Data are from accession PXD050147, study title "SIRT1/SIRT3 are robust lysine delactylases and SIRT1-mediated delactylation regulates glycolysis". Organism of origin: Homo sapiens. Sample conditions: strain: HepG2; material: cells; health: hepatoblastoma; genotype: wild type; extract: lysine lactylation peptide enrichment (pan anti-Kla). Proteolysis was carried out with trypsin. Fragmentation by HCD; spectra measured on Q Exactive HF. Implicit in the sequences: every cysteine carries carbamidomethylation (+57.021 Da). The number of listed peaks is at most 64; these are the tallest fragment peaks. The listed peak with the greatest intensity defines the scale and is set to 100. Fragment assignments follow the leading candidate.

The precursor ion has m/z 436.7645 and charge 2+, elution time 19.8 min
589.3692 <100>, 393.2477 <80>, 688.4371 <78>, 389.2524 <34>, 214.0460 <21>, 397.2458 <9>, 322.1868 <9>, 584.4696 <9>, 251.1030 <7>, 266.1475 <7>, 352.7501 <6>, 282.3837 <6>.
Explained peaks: y3 +TIR (389.2524), y4 +K[Lactyl] (589.3692), y5 +V (688.4371), y6^2 +P (393.2477), b3-H2O (266.1475), int(PVK[Lactyl]) (397.2458)
ID: SPVK[Lactyl]TIR
Conf.: 0.75
Observed mass: 871.514 Da